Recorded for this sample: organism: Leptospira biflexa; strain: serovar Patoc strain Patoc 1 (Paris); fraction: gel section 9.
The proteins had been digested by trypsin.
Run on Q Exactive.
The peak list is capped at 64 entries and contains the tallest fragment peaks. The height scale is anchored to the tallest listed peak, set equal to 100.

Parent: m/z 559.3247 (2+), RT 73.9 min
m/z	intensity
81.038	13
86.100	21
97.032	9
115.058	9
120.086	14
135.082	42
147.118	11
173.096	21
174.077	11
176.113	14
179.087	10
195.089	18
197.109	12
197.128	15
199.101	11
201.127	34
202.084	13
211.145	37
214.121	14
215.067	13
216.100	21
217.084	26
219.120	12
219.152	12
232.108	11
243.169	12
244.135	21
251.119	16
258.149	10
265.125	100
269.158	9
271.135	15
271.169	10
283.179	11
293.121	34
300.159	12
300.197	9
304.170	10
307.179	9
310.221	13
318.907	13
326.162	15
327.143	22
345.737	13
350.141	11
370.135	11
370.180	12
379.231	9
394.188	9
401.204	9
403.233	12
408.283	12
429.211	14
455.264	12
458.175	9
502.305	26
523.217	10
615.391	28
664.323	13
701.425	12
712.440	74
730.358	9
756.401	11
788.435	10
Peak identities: 304.170 [y2]; 403.233 [y3]; 502.305 [y4]; 615.391 [y5]; 712.440 [y6]; 293.121 [b2]; 265.125 [a2]; 310.221 [int. PLV]; 86.100 [imm L/I]
Candidate sequences:
#1 EYLPLVVER, probability 99%
Calculated monoisotopic mass: 1116.6179 Da
Explained intensity: 29%
Bonds covered: 6 of 8
Order not shown by the fragments: E1-Y2, E8-R9